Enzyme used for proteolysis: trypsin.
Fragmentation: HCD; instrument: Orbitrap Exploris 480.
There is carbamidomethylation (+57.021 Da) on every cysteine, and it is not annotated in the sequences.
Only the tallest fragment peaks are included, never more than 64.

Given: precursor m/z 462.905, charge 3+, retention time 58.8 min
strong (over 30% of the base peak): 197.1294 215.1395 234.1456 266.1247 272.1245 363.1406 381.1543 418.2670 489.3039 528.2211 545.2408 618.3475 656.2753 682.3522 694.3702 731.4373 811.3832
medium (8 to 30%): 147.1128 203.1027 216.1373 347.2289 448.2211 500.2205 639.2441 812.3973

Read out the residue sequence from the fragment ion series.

The neutral mass of the precursor (m/z 462.905, 3+) is 1385.693 Da.

y series, reading in from the C-terminus, initial value water plus a proton (19.018):
y1 147.1128: +128.0950 = K
y2 234.1456: +87.0328 = S
y3 347.2289: +113.0833 = L/I
y4 418.2670: +71.0381 = A
y5 489.3039: +71.0369 = A
y6 618.3475: +129.0436 = E
y7 731.4373: +113.0898 = L/I
Mass difference, last y ion to MH+: 655.26 = a gap of unknown composition

b series from the N-terminal end, starting value H+ (1.007):
b2 266.1247: +265.1174 = a gap, perhaps H + Q
b3 381.1543: +115.0296 = D
b4 528.2211: +147.0668 = F
b5 656.2753: +128.0542 = Q

Putting the steps together: [265.1174]DFQLEAALSK. This is not a full sequence. Read L as L or I.

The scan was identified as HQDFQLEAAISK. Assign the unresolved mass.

HQ weighs 265.117, for the gap of 265.1174.
Total: 1385.694 Da calculated, 1385.693 Da from the precursor.

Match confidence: 99%
Assigned peaks: 147.1128: y1; 216.1373: y2-H2O; 234.1456: y2; 266.1247: b2; 272.1245: internal-EAA; 347.2289: y3; 363.1406: b3-H2O; 381.1543: b3; 418.2670: y4; 489.3039: y5; 528.2211: b4; 618.3475: y6; 639.2441: b5-NH3; 656.2753: b5; 731.4373: y7